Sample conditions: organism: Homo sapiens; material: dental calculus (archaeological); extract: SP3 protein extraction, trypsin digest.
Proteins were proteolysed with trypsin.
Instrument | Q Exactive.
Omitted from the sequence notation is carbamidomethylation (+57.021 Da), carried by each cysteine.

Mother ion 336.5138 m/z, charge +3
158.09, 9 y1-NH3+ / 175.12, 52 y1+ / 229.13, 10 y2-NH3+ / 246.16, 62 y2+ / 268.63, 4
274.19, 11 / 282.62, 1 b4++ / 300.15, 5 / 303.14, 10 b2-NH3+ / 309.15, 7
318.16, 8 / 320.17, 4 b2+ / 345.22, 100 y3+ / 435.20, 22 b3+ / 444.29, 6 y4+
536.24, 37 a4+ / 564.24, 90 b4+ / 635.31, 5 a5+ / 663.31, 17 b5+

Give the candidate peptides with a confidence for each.
YRDEVVAR
P(correct): 0.99

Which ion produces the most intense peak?
For m/z 345.22, the assignment is y3+: the last 3 residues (VAR), charge 1+.

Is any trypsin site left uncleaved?
Cleavage was missed after R2, for a total of 1.